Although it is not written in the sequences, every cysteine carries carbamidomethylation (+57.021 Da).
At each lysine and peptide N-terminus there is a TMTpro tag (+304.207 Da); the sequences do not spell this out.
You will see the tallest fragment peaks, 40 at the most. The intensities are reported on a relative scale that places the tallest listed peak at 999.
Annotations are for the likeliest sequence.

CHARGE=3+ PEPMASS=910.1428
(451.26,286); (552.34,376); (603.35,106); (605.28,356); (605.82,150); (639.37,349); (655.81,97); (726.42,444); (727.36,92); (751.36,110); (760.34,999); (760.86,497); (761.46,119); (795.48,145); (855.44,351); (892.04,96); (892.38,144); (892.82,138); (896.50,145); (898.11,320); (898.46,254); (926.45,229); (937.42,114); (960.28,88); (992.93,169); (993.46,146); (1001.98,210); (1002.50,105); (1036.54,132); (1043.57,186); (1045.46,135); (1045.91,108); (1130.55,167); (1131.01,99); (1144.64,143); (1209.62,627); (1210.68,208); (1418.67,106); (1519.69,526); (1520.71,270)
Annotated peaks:
y1	451.26
y2	552.34
y3	639.37
y4	726.42
y5	855.44
y6	926.45
y8	1209.62
y8^2+	605.28
y9^2+	655.81
b4	795.48
b5	896.50
b6	1043.57
b7	1144.64
b9	1418.67
b10	1519.69
b10^2+	760.34
b13^2+	937.42
b14^2+	1001.98
b15^2+	1045.46
b10-H2O^2+	751.36
b14-H2O^2+	992.93
b15-H2O^2+	1036.54
b17-H2O^2+	1130.55
y4 13C	727.36
y8 13C	1210.68
b10 13C	1520.71
ID: YLTLTFTCNTPWAESSTK (confidence 0.99)
Modifications: only the fixed ones
Share of listed intensity explained: 75%
Bonds covered: 12 of 17
Precursor neutral mass: 2727.407 Da

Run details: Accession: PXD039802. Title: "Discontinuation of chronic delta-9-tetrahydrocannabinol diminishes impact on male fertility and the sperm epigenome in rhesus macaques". Sample source (organism): Macaca mulatta. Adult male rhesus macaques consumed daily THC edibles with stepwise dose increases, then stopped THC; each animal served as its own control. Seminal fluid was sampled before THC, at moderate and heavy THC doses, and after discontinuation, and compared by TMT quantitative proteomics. Sample conditions: run type: fraction series; material: seminal fluid; mixed conditions: pre-THC, moderate THC, heavy THC and post-discontinuation samples plus pooled reference. Proteolysis was carried out with trypsin. Instrument of acquisition: Orbitrap Fusion. Fragments were measured at unit resolution, so match them within 0.5 m/z.